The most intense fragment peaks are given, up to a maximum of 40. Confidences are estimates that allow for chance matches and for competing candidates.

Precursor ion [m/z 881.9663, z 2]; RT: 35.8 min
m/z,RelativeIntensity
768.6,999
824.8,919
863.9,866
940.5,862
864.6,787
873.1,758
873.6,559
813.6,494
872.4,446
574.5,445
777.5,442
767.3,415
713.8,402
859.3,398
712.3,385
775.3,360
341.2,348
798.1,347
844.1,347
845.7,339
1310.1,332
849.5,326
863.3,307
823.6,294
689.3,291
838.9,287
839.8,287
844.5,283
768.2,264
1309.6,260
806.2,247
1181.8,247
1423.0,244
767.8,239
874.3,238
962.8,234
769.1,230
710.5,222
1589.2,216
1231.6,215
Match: VQIIQQINHDGEVNR - 99%
PTMs: none | Molecular formula: C74H123N25O25 | Calculated monoisotopic mass: 1761.9122 Da | Precursor mass error: +3.3 ppm | Matched intensity: 32% | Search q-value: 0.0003 | Residues whose order the peaks leave open: V1-Q2, N8-H9, G11-R15
Identified fragments: b3 at 341.2, y5 at 574.5, y6 at 689.3, b6 at 710.5, y12^2 at 712.3, y13^2 at 768.6, b7 at 823.6, precursor-H2O^2 at 873.1, y8 at 940.5, y10 at 1181.8, y11 at 1309.6

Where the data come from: Source organism: Arabidopsis thaliana. Digestion protease: trypsin. MS/MS on Orbitrap Fusion, fragmentation by CID. Low-resolution MS/MS; allow 0.5 m/z on fragment masses.